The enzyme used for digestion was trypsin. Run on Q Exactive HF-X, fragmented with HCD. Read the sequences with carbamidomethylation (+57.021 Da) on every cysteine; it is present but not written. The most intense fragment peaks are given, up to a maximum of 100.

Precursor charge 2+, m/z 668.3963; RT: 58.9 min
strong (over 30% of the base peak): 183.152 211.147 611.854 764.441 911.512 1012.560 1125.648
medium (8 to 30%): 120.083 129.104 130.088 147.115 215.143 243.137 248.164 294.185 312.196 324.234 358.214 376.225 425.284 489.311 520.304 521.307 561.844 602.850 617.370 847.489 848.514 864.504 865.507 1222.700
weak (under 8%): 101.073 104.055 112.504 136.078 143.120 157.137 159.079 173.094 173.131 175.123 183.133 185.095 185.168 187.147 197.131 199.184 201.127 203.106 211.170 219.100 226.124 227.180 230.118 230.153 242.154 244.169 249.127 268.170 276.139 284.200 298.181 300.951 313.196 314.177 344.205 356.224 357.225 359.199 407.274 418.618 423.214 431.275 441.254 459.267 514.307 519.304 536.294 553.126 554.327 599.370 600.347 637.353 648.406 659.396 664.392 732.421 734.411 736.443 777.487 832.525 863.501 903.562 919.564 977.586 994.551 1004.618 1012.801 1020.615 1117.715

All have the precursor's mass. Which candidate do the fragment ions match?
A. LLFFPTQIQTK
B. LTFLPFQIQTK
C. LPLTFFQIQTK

LPLTFFQIQTK, labeled C. Matched b and y ions per candidate: 8 for A, 9 for B and 14 for C.

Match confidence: confident
Annotated peaks: 101.07 is imm Q; 120.08 is imm F; 129.10 is y1-H2O; 130.09 is y1-NH3; 147.12 is y1; 183.15 is a2; 187.15 is int LT-CO; 197.13 is int LT-H2O; 211.15 is b2; 215.14 is int LT; 230.12 is int QT; 230.15 is y2-H2O; 242.15 is int QI; 248.16 is y2; 249.13 is int TF; 276.14 is int FQ; 294.19 is int PLT-H2O; 312.20 is int PLT; 324.23 is b3; 358.21 is y3-H2O; 359.20 is y3-NH3; 376.23 is y3; 407.27 is b4-H2O; 425.28 is b4; 459.27 is int PLTF; 489.31 is y4; 536.29 is int FFQI; 554.33 is y9-H2O^2; 600.35 is y5-NH3; 602.85 is y10-H2O^2; 611.85 is y10^2; 617.37 is y5; 659.40 is parent-H2O^2; 764.44 is y6; 847.49 is b7; 911.51 is y7; 994.55 is y8-H2O; 1012.56 is y8; 1125.65 is y9; 1222.70 is y10